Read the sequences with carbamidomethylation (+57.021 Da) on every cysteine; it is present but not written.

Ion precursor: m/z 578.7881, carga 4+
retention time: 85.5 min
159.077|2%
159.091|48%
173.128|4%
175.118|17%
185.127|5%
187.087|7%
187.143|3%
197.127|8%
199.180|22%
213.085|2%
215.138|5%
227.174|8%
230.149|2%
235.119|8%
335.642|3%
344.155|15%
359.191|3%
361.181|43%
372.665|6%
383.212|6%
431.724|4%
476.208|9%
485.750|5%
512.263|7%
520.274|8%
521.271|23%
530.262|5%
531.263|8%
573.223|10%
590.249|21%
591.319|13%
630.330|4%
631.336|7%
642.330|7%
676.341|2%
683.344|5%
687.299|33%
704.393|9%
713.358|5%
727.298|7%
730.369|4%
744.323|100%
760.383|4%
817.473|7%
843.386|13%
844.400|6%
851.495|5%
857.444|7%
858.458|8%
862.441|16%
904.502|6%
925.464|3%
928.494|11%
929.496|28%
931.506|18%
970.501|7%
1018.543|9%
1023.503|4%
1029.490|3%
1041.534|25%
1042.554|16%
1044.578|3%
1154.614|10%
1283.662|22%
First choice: TKEPHTYLAIEWVGPNDGER
Confidence: very strong, 99%
Modified residues: none
Precursor mass error: -0.0 ppm
Matched intensity: 61%
Cleavages seen: 13 of 19
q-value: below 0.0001
Protein's organism: Mytilus edulis
Residues the ladder does not order: T1-K2, P4-L8, G18-E19
Fragment assignments:
- y7, 744.323
- imm(W), 159.091
- y3, 361.181
- y6, 687.299
- b9, 1041.534
- b9++, 521.271
- b11, 1283.662
- y5, 590.249
- y1, 175.118
- y6++, 344.155
- y8, 843.386
- b10, 1154.614
- y5-NH3, 573.223
- y4, 476.208
- internal-PH, 235.119
- y7-NH3, 727.298
- b9-H2O++, 512.263
- b8, 970.501
- b11++, 642.330
- y7++, 372.665
- b8++, 485.750
- internal-PHTYLA, 683.344
- internal-LA, 185.127
- b3, 359.191
- y6-NH3++, 335.642
- b2, 230.149
- b6-H2O, 676.341
Probably mixed in: LTEEELNSLIAHAHR/3 at m/z 578.30, with b2 215.138, y3 383.212, y4 520.274, y6 704.393, y7 817.473, y8 904.502, y9 1018.543

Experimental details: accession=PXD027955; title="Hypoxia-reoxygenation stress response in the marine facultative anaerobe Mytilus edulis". The sample was sourced from Mytilus edulis. Recorded for this sample: material: digestive gland mitochondria; extract: phosphoprotein enrichment; treatment: normoxic control. The digest was prepared with trypsin. The instrument used was Q Exactive.